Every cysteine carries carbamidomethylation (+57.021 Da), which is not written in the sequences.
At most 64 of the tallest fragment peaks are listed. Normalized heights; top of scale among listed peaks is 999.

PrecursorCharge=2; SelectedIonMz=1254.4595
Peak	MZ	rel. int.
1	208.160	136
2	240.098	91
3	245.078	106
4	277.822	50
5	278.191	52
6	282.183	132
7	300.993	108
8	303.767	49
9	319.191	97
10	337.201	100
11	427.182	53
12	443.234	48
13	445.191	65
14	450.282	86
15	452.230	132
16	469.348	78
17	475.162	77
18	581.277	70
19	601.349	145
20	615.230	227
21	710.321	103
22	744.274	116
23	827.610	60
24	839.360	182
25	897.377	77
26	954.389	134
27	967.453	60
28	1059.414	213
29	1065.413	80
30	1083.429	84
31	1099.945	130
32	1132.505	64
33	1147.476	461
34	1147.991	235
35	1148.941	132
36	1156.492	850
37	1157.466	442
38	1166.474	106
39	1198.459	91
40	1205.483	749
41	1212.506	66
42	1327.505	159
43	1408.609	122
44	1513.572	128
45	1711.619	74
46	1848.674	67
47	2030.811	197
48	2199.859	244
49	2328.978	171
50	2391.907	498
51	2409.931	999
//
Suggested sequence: LPALS(+79.97)HS(+79.97)EGEEDEDEEEDEGK(+4.03)
Est. probability: 0.99
Modifications: phosphorylation on S5, phosphorylation on S7 and a SILAC label on K21
Molecular formula: C94H140[2H]4N24O52P2
Mass error: -1.7 ppm
Cleavages seen: 12 of 20
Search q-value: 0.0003
Organism: Homo sapiens
Observed mass: 2506.904 Da
Interpreted peaks: y2 208.160, b3 282.183, y3-H2O 319.191, y3 337.201, y4 452.230, y5 581.277, b6-H3PO4 601.349, y6 710.321, y7 839.360, b8-H3PO4 897.377, y8 954.389, y9-H2O 1065.413, y9 1083.429, y20-H3PO4^2 1148.941, y10 1198.459, parent-H3PO4^2 1205.483, b11-H3PO4 1212.506, y11 1327.505, y13 1513.572, y15-H3PO4 1711.619, y16-H3PO4 1848.674

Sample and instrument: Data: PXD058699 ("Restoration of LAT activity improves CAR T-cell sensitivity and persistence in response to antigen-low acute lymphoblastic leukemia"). Sample origin: Homo sapiens. Proteolysis: trypsin. Recorded on Q Exactive HF-X. Charge deconvolution was applied to those fragments whose charge was readable.